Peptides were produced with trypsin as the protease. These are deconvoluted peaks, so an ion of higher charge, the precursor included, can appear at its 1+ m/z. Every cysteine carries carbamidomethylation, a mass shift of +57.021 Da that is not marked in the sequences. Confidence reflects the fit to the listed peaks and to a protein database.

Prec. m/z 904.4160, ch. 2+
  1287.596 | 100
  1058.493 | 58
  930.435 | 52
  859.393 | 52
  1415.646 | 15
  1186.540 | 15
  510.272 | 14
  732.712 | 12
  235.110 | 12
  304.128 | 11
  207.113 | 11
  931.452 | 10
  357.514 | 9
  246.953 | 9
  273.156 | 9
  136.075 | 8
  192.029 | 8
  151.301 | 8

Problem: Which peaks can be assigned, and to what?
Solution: imm(Y) 136.075; a2 207.113; b2 235.110; b3-H2O 304.128; y4 510.272; y7 859.393; y8 930.435; y9 1058.493; y10 1186.540; y11 1287.596; y12 1415.646

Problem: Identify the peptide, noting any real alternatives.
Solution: AYSAQTQQAGYEYTAR
Estimated confidence: secure, 99%

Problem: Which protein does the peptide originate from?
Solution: Serine/arginine repetitive matrix protein 2 (LOC113498073, A0A7E5VZM6, Trichoplusia ni), residues 91 to 106.

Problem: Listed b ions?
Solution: b2.

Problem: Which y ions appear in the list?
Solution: y4, y7, y8, y9, y10, y11 and y12.